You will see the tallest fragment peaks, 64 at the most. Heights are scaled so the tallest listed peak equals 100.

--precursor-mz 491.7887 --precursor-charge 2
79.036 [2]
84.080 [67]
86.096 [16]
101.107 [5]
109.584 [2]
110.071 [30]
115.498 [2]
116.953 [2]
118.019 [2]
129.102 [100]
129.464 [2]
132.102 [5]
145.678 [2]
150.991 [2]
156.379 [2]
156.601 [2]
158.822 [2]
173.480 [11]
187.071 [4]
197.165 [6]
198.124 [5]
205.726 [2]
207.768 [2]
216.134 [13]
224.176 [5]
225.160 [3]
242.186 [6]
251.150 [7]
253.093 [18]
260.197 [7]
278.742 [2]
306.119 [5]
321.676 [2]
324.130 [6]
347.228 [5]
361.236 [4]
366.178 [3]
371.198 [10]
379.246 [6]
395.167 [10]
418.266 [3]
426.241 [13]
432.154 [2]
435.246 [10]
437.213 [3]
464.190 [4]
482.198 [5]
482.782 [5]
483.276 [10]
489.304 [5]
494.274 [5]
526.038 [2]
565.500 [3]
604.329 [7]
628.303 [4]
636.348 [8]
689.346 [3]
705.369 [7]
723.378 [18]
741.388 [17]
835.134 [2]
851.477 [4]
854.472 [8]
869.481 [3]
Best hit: KLHDAASKL (99%)
Modified residues: none
Formula: C43H75N13O13
Calculated monoisotopic mass: 981.5607 Da
Precursor error: +2.2 ppm
Protein: Kinesin-like protein KIF11 (KIF11, P52732)
Taxon: Homo sapiens
Neutral mass: 981.563 Da
Residues whose order the peaks leave open: none
Fragment annotation: 84.080 K-NH3 immonium | 86.096 L/I immonium | 101.107 a1 | 110.071 H immonium | 132.102 y1 | 224.176 b2-H2O | 225.160 b2-NH3 | 242.186 b2 | 260.197 y2 | 324.130 HDA internal | 347.228 y3 | 361.236 b3-H2O | 366.178 LHD internal | 371.198 y7++ | 379.246 b3 | 395.167 HDAA internal | 418.266 y4 | 426.241 b8++ | 437.213 LHDA internal | 482.782 precursor-H2O++ | 483.276 precursor-NH3++ | 489.304 y5 | 494.274 b4 | 604.329 y6 | 636.348 b6 | 705.369 b7-H2O | 723.378 b7 | 741.388 y7 | 851.477 b8 | 854.472 y8

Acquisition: Material from Homo sapiens was analysed. Recorded for this sample: run type: fraction series; strain: SK-N-MC expressing HLA-A*02:01; material: cells; health: Ewing sarcoma; treatment: interferon gamma; dose: 100 IU/mL; time: 24 h; extract: HLA class I peptides (bb7.2 immunoprecipitation); fraction: 2. Take into account that no protease digestion was applied to these peptides. Mass spectrometer Orbitrap Fusion, fragmentation HCD.